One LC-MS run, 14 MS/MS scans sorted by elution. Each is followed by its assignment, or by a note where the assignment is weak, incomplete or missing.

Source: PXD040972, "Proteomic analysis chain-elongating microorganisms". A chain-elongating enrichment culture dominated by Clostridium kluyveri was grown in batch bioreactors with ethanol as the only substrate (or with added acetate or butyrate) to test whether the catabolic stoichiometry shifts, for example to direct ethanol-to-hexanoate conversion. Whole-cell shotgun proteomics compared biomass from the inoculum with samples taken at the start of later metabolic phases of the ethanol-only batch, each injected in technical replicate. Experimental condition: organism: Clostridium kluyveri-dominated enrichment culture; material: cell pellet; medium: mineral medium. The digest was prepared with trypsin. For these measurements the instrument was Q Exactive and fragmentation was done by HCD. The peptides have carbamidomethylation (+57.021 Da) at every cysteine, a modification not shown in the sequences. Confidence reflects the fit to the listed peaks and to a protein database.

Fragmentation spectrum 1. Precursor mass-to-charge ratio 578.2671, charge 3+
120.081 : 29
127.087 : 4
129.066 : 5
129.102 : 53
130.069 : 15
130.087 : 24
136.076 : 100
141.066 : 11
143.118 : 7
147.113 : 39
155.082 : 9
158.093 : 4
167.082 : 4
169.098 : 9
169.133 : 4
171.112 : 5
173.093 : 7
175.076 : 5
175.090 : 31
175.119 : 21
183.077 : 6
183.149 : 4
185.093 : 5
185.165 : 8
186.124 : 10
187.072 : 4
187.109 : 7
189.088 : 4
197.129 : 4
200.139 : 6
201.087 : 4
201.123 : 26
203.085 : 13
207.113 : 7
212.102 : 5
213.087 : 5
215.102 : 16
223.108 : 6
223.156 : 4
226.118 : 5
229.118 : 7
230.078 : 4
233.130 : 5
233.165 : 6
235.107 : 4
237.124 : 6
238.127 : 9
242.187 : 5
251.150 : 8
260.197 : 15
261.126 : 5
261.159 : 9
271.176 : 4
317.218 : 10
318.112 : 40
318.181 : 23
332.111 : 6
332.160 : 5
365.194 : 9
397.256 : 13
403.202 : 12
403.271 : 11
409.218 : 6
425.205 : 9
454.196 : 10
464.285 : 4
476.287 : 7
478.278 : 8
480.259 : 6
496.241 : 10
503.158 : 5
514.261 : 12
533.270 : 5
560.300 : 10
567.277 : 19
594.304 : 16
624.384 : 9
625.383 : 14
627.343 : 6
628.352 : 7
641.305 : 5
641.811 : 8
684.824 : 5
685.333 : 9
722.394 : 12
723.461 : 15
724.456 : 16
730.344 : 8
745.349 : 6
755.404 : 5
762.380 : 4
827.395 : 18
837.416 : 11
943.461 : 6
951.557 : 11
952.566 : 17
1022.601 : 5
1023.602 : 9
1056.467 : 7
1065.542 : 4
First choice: EAYSSEDLDKNAAYR at M+1
Probability: 99%
Alternatives: none found
Peak assignments:
136.076: Imm-Y
158.093: y1-17
173.093: a2
175.119: y1
183.077: b2-18
201.087: b2
409.218: y3
480.259: y4
533.270: y9^2
594.304: y5
641.305: y11^2
641.811: y11^2 M+1
684.824: y12^2
722.394: y6
837.416: y7
1065.542: y9

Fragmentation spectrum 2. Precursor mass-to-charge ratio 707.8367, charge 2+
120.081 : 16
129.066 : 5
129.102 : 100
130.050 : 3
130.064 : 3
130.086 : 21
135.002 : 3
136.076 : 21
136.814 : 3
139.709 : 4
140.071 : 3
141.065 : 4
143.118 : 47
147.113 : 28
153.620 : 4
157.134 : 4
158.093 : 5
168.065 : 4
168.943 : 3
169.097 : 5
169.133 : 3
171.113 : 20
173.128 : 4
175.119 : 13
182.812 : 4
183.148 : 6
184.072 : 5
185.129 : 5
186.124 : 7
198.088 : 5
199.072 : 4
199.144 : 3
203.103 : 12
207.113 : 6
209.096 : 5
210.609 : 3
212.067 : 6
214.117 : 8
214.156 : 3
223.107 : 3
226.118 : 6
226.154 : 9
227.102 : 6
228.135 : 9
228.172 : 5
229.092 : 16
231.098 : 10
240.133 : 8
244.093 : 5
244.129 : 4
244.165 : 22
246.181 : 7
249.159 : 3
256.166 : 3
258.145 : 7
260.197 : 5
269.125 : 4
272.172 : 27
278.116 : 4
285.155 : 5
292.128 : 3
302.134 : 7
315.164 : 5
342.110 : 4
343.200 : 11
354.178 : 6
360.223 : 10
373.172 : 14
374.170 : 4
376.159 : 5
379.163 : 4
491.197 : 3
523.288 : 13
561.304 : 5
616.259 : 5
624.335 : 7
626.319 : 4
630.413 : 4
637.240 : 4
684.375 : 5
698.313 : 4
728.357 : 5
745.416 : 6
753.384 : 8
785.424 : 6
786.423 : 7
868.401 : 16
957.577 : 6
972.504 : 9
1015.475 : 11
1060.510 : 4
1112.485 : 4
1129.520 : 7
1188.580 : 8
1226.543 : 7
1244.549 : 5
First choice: AVNNFDETYNVK at M+1
Probability: 99%
Alternatives: none found
Peak assignments:
120.081: Imm-F
129.102: y1-18
130.086: y1-17
136.076: Imm-Y
143.118: a2
147.113: y1
171.113: b2
228.172: y2-18
246.181: y2
285.155: b3
343.200: y3-17
360.223: y3
376.159: int. NNF
379.163: int. TYN
523.288: y4
624.335: y5
753.384: y6
868.401: y7
1015.475: y8
1112.485: y9-17
1129.520: y9
1226.543: y10-17

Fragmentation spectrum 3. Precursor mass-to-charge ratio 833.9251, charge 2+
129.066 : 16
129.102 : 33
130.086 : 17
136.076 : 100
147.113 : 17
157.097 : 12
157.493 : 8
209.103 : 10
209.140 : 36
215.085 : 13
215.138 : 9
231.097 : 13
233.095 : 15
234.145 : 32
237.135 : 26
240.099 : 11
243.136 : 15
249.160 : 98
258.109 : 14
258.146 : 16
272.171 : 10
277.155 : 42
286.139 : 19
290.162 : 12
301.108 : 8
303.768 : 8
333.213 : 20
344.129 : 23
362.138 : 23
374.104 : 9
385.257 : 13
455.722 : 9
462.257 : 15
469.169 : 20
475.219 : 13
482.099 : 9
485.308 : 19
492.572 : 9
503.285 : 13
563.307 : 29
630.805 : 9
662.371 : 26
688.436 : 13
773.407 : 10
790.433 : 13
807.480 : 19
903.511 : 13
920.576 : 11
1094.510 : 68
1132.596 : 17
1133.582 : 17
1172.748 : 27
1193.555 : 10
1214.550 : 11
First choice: YLEQNDIQVTEVSK at M+1
Probability: 98%
Alternatives: none found
Peak assignments:
129.102: y1-18
130.086: y1-17
136.076: Imm-Y
147.113: y1
215.138: int. LE-28
231.097: int. TE
234.145: y2
240.099: int. EQ-18
243.136: int. LE
249.160: a2
258.109: int. EQ
277.155: b2
333.213: y3
462.257: y4
563.307: y5
662.371: y6
773.407: y7-17
790.433: y7
903.511: y8
1132.596: y10

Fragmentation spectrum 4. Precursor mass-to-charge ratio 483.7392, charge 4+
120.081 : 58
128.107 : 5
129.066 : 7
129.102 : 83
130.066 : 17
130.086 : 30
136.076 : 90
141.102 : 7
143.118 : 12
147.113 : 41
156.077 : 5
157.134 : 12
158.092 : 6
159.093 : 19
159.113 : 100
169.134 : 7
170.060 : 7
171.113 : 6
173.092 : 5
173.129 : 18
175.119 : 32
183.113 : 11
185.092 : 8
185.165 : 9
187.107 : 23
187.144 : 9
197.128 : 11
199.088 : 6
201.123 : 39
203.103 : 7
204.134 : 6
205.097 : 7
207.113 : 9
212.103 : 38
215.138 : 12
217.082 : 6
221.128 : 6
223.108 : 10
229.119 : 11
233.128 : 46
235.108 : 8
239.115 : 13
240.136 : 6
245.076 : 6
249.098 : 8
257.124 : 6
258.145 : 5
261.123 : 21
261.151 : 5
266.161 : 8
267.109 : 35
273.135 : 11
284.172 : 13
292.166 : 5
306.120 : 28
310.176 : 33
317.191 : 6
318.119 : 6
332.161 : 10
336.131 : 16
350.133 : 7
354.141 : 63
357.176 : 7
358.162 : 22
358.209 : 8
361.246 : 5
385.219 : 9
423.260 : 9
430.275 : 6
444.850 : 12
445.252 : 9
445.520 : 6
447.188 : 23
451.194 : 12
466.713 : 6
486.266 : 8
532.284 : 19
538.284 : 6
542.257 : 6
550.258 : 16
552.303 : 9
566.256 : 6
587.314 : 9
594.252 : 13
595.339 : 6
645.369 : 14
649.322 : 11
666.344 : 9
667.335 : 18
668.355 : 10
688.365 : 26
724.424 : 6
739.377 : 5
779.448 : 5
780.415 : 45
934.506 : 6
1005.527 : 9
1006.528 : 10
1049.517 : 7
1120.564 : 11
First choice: HESPVPYADFVTTTTHK at M+2
Probability: 99%
Alternatives: none found
Peak assignments:
120.081: Imm-F
129.102: y1-18
130.086: y1-17
136.076: Imm-Y
147.113: y1
239.115: a2
249.098: b2-18
266.161: y2-18
267.109: b2
284.172: y2
332.161: int. PYA
336.131: b3-18
350.133: int. YAD
354.141: b3
385.219: y3
447.188: int. PYAD
451.194: b4
486.266: y4
550.258: b5
587.314: y5
594.252: int. PYADF
688.365: y6
934.506: y8
1120.564: y10

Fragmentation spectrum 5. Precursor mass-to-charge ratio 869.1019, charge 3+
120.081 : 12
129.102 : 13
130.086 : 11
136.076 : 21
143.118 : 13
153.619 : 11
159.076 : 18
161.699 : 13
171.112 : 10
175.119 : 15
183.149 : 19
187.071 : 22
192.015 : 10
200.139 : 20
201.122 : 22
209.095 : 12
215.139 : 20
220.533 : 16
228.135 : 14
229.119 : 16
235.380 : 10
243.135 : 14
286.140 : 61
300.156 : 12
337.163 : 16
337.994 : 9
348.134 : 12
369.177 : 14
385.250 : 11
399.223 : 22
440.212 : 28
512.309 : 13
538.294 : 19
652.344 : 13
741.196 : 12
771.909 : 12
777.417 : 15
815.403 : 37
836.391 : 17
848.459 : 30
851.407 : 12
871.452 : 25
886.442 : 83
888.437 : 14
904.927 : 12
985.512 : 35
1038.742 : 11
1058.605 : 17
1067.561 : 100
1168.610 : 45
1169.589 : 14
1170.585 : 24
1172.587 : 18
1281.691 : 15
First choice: DAVLIQHAPIGCGTGQVAYNSIYR at M+2
Probability: 85%
Alternatives: anything else [15%]
Peak assignments:
136.076: Imm-Y
143.118: int. AV-28
159.076: a2
171.112: int. AV
175.119: y1
187.071: b2
200.139: int. QV-28
201.122: int. SI
228.135: int. QV
286.140: b3
337.163: int. QHA
399.223: b4
512.309: b5
538.294: y4
652.344: y5
777.417: b7
815.403: y6
848.459: b8
886.442: y7
904.927: y17-18^2
985.512: y8
1058.605: b10
1170.585: y10

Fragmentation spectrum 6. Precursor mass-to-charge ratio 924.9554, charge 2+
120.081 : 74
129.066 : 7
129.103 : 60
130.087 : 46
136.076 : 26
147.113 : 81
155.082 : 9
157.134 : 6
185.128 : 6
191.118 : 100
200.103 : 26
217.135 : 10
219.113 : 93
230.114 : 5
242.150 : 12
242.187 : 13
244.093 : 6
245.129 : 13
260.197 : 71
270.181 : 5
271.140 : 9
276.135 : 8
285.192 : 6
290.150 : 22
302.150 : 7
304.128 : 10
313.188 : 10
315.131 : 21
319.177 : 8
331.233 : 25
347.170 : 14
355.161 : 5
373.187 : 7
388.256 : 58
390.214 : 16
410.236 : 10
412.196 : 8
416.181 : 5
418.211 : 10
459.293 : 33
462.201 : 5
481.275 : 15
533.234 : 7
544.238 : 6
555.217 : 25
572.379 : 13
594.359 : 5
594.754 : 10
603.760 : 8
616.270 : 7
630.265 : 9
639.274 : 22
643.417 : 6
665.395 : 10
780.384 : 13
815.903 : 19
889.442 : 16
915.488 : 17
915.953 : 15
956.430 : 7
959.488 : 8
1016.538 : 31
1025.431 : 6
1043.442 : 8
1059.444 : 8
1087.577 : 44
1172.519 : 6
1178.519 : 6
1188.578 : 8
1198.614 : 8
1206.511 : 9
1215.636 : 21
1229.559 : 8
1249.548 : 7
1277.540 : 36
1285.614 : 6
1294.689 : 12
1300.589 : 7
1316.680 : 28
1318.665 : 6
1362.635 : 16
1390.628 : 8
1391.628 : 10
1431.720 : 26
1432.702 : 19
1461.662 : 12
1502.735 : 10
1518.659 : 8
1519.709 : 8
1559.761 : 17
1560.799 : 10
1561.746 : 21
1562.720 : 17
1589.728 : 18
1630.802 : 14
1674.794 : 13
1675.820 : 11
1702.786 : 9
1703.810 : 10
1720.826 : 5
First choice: none found

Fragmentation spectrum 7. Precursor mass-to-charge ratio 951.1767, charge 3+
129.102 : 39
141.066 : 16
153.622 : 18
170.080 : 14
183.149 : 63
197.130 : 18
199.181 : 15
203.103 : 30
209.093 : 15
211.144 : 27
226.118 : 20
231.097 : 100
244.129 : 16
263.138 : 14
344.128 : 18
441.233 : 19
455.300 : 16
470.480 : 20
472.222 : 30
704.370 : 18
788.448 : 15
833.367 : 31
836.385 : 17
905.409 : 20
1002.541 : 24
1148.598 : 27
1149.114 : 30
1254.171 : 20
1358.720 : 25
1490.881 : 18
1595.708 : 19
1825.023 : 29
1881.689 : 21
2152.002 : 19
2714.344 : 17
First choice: TEIPIPMDKPQ(deam)VGSILQYDVNVHKK at M+1
Probability: 40%
Alternatives: TEIPIPMDKPQVGSILQ(deam)YDVNVHKK at M+1 [25%]; TEIPIPMDKPQVGSILQYDVNVHKK at M+2 [20%]; TEIPIPMDKPQVGSILQYDVN(deam)VHKK at M+1 [5%]
A deamidated peptide is hard to tell from a heavier isotope of the unmodified one.
Peak assignments (top candidate):
129.102: y1-18
203.103: a2
226.118: int. VGS-18
231.097: b2
244.129: int. VGS
344.128: int. PMD
441.233: b4
472.222: int. PMDK
704.370: b13^2
1002.541: y8
1149.114: y20^2
1254.171: y22^2

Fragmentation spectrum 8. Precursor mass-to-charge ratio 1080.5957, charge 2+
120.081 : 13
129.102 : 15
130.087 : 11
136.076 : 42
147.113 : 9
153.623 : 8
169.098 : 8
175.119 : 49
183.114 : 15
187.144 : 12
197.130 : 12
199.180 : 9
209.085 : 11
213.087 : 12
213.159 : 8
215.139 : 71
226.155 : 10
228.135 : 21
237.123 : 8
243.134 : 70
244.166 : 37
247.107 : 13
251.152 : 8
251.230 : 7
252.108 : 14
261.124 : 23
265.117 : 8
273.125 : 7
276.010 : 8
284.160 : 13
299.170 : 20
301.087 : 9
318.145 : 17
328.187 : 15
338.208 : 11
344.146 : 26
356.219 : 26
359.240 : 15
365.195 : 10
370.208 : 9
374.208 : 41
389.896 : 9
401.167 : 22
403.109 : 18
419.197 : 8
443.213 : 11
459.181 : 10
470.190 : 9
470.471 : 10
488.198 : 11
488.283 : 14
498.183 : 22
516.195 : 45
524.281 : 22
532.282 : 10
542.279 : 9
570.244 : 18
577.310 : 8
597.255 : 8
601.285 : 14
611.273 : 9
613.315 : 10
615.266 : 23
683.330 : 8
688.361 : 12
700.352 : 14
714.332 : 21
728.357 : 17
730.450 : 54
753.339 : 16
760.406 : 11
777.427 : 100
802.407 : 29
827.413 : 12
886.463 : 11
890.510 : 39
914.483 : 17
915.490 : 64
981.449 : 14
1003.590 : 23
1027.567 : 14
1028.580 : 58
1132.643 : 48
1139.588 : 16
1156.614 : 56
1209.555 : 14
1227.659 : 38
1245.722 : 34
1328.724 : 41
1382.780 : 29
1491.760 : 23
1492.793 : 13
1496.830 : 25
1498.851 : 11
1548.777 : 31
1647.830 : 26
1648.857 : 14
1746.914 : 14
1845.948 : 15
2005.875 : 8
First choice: ITSFTINHLELLPGVYVSR at M+1
Probability: 99%
Alternatives: none found
Peak assignments:
120.081: Imm-F
136.076: Imm-Y
175.119: y1
187.144: a2
197.130: b2-18
215.139: b2
284.160: b3-18
338.208: int. LEL-18
356.219: int. LEL
365.195: int. INH
524.281: y4
532.282: b5-18
760.406: y7-17
777.427: b7
890.510: y8
914.483: b8
915.490: b8 M+1
1003.590: y9
1027.567: b9
1132.643: y10
1139.588: b10-17
1156.614: b10
1245.722: y11
1382.780: b12
1496.830: y13

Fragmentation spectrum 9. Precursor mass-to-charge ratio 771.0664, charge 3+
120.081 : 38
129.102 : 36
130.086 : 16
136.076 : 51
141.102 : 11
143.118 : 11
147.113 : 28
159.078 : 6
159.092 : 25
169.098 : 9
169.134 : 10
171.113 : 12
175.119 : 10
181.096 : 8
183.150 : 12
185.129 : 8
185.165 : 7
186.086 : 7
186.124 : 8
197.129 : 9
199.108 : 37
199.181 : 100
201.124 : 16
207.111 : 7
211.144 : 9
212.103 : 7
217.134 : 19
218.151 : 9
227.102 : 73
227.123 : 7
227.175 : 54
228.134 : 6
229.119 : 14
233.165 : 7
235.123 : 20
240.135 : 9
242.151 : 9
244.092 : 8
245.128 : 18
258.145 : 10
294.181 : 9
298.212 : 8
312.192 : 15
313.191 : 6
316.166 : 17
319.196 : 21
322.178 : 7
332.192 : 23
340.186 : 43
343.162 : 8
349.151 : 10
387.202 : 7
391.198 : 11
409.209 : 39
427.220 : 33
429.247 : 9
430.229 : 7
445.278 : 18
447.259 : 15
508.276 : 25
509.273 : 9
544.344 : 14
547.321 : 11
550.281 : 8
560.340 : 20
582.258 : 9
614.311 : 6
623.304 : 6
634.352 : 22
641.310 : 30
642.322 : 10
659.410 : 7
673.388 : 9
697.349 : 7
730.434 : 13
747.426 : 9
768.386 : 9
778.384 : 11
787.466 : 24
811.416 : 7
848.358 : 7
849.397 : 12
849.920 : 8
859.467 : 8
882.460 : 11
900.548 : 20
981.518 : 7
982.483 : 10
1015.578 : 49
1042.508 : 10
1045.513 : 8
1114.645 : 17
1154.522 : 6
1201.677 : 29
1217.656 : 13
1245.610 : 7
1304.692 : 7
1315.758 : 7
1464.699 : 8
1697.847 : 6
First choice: IIAPFAPHFAEEQWEVLGQK at M+1
Probability: 95%
Alternatives: none found
Peak assignments:
120.081: Imm-F
129.102: y1-18
130.086: y1-17
147.113: y1
159.092: Imm-W
199.181: a2
227.175: b2
258.145: y2-17
298.212: b3
316.166: int. APF
332.192: y3
387.202: int. APFA
429.247: int. IAPF
445.278: y4
544.344: y5
550.281: int. PFAPH
623.304: y10^2
673.388: y6
697.349: int. PFAPHF
859.467: y7
1042.508: y18^2
1245.610: y10

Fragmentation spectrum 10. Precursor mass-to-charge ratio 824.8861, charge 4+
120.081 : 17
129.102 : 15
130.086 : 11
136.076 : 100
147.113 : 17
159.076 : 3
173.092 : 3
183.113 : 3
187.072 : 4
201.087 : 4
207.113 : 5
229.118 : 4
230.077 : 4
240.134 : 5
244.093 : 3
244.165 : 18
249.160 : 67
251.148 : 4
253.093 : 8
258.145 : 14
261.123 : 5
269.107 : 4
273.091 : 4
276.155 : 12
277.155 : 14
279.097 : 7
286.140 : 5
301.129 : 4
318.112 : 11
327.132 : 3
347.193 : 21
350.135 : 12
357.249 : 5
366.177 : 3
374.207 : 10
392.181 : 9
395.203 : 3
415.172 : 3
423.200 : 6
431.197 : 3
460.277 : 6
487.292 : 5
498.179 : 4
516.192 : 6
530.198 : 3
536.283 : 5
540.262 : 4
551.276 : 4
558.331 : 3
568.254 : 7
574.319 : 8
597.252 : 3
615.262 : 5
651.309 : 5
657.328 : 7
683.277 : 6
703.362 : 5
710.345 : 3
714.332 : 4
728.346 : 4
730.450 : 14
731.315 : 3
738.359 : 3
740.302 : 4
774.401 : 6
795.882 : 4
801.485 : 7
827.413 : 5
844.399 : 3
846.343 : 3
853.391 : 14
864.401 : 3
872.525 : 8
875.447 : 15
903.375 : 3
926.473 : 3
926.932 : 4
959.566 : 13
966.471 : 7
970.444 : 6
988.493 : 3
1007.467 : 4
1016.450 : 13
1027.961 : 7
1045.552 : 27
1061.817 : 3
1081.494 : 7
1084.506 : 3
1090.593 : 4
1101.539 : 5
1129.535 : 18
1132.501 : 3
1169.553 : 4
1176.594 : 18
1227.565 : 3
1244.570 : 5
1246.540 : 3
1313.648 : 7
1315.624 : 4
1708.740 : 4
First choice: IYDAMLHDGLIDSFN(deam)NYHMGITAENIAEK
Probability: 90%
Alternatives: IYDAMLHDGLIDSFNN(deam)YHMGITAENIAEK [5%]
Localization is not certain.
Peak assignments (top candidate):
120.081: Imm-F
129.102: y1-18
130.086: y1-17
136.076: Imm-Y
147.113: y1
159.076: int. DA-28
173.092: int. TA
187.072: int. DA
201.087: int. AE
229.118: int. ID
230.077: int. N(deam)N
244.093: int. EN
249.160: a2
251.148: int. LH
253.093: int. HD
258.145: y2-18
269.107: int. HM
276.155: y2
277.155: b2
279.097: int. YD
286.140: int. DGL
301.129: int. YH
318.112: int. DAM
347.193: y3
350.135: int. YDA
366.177: int. LHD
392.181: b3
415.172: int. NYH
423.200: int. LHDG
431.197: int. DAML
460.277: y4
530.198: int. N(deam)NYH
574.319: y5
657.328: y12^2
703.362: y6
774.401: y7
795.882: y14^2
844.399: b7
853.391: y15^2
875.447: y8
926.932: y16^2
970.444: y17^2
1007.467: y27^3
1016.450: b9
1027.961: y18^2
1045.552: y10
1061.817: y28^3
1084.506: y19^2
1101.539: a10
1129.535: b10
1169.553: y21^2
1176.594: y11
1313.648: y12

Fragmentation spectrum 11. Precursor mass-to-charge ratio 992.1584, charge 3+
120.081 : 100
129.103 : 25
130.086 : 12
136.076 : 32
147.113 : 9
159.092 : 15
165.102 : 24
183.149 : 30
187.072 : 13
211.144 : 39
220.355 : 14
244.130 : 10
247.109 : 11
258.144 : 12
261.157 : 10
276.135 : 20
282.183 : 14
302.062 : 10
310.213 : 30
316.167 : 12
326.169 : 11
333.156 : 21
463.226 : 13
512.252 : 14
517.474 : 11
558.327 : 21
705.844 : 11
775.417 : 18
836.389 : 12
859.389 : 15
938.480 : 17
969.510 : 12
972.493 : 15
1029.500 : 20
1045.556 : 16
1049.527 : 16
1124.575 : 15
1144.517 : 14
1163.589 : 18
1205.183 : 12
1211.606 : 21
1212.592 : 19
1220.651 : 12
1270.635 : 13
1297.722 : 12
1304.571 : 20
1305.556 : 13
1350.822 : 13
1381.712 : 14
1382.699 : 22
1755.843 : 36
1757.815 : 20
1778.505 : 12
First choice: TGVSMAGGTPIVFPAIAVCDGIAMGHQGMK at M+1
Probability: 90%
Alternatives: none found
Peak assignments:
120.081: Imm-F
129.103: y1-18
130.086: y1-17
147.113: y1
244.130: int. GVS
258.144: b3
282.183: int. PAI
310.213: int. PIV
316.167: int. FPA
463.226: y4
859.389: b10
972.493: b11
1029.500: y10
1049.527: y20-17^2
1144.517: y11
1304.571: y12
1755.843: y17

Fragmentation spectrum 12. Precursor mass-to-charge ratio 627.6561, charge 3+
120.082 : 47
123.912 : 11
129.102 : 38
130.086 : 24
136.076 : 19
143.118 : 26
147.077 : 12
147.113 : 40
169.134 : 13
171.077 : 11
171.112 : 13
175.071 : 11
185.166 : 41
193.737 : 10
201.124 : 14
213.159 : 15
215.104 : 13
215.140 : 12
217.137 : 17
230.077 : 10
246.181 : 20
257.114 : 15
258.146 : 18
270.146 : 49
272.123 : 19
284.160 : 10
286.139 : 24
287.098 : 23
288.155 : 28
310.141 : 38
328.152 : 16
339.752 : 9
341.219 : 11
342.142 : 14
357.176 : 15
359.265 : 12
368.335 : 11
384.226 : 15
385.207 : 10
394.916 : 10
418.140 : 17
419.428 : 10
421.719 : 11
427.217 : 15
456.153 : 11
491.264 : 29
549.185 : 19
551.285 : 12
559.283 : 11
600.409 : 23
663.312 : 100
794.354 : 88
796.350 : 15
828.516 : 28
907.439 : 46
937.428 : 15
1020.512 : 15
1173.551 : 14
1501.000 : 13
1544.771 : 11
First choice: SSIVDGLSTLIMGDNMVK at M+1
Probability: 99%
Alternatives: none found
Peak assignments:
129.102: y1-18
130.086: y1-17
147.077: a2
147.113: y1
175.071: b2
246.181: y2
258.146: int. GLS
270.146: b3-18
272.123: int. VDG
286.139: int. DGL
287.098: int. GDN
288.155: b3
385.207: int. IVDG
418.140: int. MGDN
491.264: y4
663.312: y6
794.354: y7
907.439: y8
1020.512: y9

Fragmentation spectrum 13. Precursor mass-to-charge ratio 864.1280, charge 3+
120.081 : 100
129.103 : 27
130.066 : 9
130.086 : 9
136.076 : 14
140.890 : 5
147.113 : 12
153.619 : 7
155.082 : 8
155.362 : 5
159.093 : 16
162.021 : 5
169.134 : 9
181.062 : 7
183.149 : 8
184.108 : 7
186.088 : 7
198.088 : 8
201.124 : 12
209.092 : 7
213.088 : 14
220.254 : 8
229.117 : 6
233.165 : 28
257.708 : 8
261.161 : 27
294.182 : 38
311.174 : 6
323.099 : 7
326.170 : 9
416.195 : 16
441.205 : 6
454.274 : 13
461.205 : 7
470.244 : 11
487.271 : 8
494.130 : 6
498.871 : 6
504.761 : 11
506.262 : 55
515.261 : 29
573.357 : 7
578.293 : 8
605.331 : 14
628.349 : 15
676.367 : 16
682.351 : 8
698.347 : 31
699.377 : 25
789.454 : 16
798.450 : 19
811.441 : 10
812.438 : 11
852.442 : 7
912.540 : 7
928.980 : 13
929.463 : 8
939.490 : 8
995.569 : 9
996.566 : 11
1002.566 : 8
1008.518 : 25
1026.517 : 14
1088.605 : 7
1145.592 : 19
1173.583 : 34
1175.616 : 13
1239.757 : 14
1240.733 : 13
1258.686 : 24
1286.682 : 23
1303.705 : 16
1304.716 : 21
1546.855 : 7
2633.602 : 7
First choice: RPTVEDLQSFIPGFNVIAVPDFK at M+1
Probability: 99%
Alternatives: none found
Peak assignments:
120.081: Imm-F
129.103: y1-18
130.086: y1-17
147.113: y1
155.082: int. PG
201.124: int. TV
213.088: int. PD
229.117: int. VE
233.165: int. FI-28
261.161: int. FI
294.182: y2
416.195: int. PGFN
454.274: b4
470.244: b8^2
504.761: b9-18^2
506.262: y4
515.261: int. PGFNV
578.293: b10-18^2
605.331: y5
628.349: int. PGFNVI
676.367: y6
698.347: b6
789.454: y7
811.441: b7
812.438: b7 M+1
939.490: b8
1002.566: y9
1008.518: b9-18
1026.517: b9
1145.592: a10
1173.583: b10
1258.686: a11
1286.682: b11
1303.705: y12
1304.716: y12 M+1
1546.855: y14-17

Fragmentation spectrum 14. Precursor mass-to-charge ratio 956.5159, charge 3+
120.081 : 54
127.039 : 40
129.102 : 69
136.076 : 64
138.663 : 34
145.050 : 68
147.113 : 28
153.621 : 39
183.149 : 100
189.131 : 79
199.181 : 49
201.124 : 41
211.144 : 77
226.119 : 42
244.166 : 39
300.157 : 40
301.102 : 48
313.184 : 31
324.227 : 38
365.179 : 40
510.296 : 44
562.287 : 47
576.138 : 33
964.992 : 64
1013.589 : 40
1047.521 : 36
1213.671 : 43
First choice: LDAPILLTTPDTLSSDAESAIEQLKPK at M+1
Probability: 90%
Alternatives: none found
Peak assignments:
129.102: y1-18
147.113: y1
201.124: a2
244.166: y2
300.157: b3
324.227: int. PIL
510.296: b5
964.992: y18^2
1013.589: y9
1213.671: y11